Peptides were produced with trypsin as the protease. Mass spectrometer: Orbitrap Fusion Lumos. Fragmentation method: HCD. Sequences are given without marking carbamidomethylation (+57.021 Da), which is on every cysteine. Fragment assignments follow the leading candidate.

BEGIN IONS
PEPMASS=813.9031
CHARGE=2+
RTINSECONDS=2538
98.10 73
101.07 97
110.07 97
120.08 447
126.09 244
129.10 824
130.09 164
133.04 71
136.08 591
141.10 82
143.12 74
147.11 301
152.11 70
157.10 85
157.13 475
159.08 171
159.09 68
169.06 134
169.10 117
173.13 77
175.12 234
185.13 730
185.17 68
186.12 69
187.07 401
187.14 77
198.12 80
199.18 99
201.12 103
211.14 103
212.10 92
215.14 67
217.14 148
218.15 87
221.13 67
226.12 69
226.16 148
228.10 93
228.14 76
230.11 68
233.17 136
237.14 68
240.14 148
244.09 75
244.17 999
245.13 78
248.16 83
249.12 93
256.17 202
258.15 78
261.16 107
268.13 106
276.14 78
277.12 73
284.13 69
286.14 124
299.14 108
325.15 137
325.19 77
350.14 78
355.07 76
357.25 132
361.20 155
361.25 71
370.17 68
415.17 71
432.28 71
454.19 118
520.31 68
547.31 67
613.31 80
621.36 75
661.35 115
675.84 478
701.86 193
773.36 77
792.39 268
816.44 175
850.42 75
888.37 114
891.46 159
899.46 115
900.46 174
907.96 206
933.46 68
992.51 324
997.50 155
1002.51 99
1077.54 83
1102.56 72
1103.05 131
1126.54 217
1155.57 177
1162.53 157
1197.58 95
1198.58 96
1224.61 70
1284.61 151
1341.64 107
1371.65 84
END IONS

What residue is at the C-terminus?
Lysine, written K.

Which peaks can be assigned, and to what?
y1 +K	147.11
y2 +P	244.17
y3 +I	357.25
y4 +Y	520.31
y5 +T	621.36
y8 +DNF	997.50
y9 +E	1126.54
y10 +A	1197.58
y11 +S	1284.61
y12 +S	1371.65
b2 +IA	185.13
b3 +A	256.17
y1-H2O	129.10
y1-NH3	130.09
y2-H2O	226.16
b4-H2O	325.19
a2	157.13
AAS-H2O internal	212.10
AAS internal	230.11
F immonium	120.08
Y immonium	136.08
y10 iso1	1198.58

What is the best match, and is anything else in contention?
{"IAASSAEDNFTYIPK": 0.99}

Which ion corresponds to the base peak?
The ion y2 gives the peak at m/z 244.17; it corresponds to the last 2 residues (PK), charge 1+.